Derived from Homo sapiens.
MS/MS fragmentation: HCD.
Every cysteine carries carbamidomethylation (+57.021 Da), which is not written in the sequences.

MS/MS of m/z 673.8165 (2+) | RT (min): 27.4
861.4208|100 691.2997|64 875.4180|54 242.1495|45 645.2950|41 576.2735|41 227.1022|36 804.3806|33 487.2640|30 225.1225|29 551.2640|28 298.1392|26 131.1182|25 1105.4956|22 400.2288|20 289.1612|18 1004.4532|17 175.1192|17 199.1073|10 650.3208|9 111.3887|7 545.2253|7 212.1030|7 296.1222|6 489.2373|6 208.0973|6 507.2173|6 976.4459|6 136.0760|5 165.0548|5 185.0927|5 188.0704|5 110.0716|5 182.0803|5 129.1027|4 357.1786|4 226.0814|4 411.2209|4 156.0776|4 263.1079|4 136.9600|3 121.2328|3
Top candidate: GTSPEAIDSAENR
Assignment confidence: 90%
Mods: none
Formula: C53H87N17O24
Theoretical neutral mass: 1345.6110 Da
Mass error: +5.5 ppm
Cleavages seen: 10 of 12
Source protein: Multifunctional protein CAD (CAD, P27708)
Location: 1036-1048
Protein's organism: Homo sapiens
Neutral mass: 1345.618 Da
Stretches of unproven order: T2-S3, A10-E11
Fragment ions: y1 = 175.1192, internal SP = 185.0927, internal PE-CO = 199.1073, internal PE = 227.1022, y2 = 289.1612, internal PEA = 298.1392, internal PEAI = 411.2209, y4 = 489.2373, y10^2+ = 551.2640, y5 = 576.2735, y12^2+ = 645.2950, y6 = 691.2997, y7 = 804.3806, y8 = 875.4180, y9 = 1004.4532